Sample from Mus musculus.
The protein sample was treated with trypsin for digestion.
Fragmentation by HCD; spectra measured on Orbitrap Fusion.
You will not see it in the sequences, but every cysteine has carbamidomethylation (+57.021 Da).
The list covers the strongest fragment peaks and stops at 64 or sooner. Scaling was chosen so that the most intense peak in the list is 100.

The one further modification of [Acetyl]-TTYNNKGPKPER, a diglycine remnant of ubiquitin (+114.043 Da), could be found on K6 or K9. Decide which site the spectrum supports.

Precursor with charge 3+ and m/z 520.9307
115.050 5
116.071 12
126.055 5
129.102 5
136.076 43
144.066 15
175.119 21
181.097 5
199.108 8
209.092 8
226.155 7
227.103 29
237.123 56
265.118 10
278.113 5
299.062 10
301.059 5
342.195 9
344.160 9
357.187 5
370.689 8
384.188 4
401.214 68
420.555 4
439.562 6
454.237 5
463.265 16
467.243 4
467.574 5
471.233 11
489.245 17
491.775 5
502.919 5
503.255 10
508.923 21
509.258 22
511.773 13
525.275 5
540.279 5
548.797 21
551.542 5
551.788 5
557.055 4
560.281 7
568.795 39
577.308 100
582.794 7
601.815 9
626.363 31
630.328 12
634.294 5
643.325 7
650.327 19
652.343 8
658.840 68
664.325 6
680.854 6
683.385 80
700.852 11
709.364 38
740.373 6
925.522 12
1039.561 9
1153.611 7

Putting the modification on K6 matches y6++ at 342.195, y5 at 626.363 and y6 at 683.385; putting it on K9 does not. [Acetyl]-TTYNNK[GG]GPKPER, modified at K6.

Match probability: 0.99
Fragment matches: a1 116.071, imm(Y) 136.076, b1 144.066, y1 175.119, int(PK) 226.155, b2-H2O 227.103, int(TY-CO) 237.123, int(TY) 265.118, int(YN) 278.113, y6++ 342.195, int(NK[GG]) 357.187, y3-NH3 384.188, y3 401.214, y10+++ 439.562, y7++ 463.265, int(NNK[GG]) 471.233, y8-NH3++ 511.773, y9-NH3++ 568.795, y9++ 577.308, y5 626.363, int(YNNK[GG]) 634.294, y10-NH3++ 650.327, y10++ 658.840, y6 683.385, y11-NH3++ 700.852, y11++ 709.364, y7 925.522, y8 1039.561, y9 1153.611